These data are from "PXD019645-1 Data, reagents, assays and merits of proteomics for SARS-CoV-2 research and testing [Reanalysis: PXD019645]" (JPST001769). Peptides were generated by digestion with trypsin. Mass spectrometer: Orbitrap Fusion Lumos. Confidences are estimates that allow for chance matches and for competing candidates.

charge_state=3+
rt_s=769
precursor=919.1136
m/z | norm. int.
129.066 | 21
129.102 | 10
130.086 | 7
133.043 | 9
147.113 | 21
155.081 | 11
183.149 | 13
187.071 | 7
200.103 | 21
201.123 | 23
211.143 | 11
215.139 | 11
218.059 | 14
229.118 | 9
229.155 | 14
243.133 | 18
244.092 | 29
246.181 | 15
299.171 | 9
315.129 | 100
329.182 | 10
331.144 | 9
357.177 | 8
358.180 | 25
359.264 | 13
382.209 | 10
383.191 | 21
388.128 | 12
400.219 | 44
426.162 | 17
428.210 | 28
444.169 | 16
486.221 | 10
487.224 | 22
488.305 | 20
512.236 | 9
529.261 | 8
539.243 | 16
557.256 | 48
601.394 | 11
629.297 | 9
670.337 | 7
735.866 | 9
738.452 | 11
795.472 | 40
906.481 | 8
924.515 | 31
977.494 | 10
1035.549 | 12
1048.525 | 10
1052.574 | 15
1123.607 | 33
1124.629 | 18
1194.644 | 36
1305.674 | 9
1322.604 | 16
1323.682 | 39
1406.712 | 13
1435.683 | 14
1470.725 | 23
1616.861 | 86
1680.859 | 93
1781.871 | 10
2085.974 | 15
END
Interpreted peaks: y1 +K = 147.113, y2 +V = 246.181, y3 +L = 359.264, y4 +E = 488.305, y5 +L = 601.394, y6 +H = 738.452, y7 +G = 795.472, y8 +E = 924.515, y9 +Q = 1052.574, y10 +A = 1123.607, y11 +A = 1194.644, y12 +E = 1323.682, y13 +M[Oxidation] = 1470.725, y13^2+ = 735.866, y15 +PL = 1680.859, y19 = 2085.974, b2 +AG = 129.066, b3 +A = 200.103, b4 +D = 315.129, b5 +I = 428.210, b6 +E = 557.256, b7 +L = 670.337, y1-H2O = 129.102, y1-NH3 = 130.086, y2-NH3 = 229.155, y9-NH3 = 1035.549, y12-H2O = 1305.674, y15-CH4SO = 1616.861, b6-H2O = 539.243, a5 = 400.219, a6 = 529.261, PL-CO internal = 183.149, AD internal = 187.071, DI-CO internal = 201.123, PL internal = 211.143, IE-CO internal = 215.139, GC[Carbamidomethyl] internal = 218.059, DI internal = 229.118, IE internal = 243.133, GAD internal = 244.092, LGC[Carbamidomethyl] internal = 331.144, GADI internal = 357.177, PLM[Oxidation] internal = 358.180, PLM[Oxidation]E internal = 487.224, PLM[Oxidation]EAA internal = 629.297, imm C(cam) = 133.043
Leading candidate: AGADIELGC[Carbamidomethyl]STPLM[Oxidation]EAAQEGHLELVK
Reliability: 99%
Modified residues: carbamidomethylation on C9 and oxidation on M14
Molecular formula: C116H191N31O42S2
Theoretical neutral mass: 2754.3204 Da
Bond coverage: 20 of 25
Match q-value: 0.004
Precursor neutral mass: 2754.319 Da
Residues the ladder does not order: A1-G2, G8-T11, P12-L13